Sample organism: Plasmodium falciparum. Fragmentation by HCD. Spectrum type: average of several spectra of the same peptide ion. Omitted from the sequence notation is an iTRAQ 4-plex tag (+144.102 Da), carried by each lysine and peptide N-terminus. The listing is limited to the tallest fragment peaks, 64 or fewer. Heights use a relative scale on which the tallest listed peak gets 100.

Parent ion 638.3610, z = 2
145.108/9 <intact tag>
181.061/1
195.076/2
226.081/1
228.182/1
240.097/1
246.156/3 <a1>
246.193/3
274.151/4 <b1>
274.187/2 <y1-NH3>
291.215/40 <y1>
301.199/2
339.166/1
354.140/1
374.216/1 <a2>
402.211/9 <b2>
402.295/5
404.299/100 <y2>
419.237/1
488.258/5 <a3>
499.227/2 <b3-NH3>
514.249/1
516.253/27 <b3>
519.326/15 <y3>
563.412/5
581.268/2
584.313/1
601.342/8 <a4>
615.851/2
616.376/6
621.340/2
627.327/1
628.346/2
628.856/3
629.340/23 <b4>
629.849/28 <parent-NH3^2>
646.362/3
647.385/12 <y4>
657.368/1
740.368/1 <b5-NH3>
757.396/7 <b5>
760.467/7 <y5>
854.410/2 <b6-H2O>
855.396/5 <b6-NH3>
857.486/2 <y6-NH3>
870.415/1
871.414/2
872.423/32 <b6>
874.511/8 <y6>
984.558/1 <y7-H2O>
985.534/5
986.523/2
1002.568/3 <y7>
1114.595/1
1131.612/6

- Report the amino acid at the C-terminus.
  Lysine [K].

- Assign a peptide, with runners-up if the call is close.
  EQNLQDIK
Confidence in the match: confident, 99%

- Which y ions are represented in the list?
  y1, y2, y3, y4, y5, y6 and y7.

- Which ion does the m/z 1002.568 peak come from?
  The identity of the m/z 1002.568 peak is y7: the last 7 residues (QNLQDIK), charge 1+.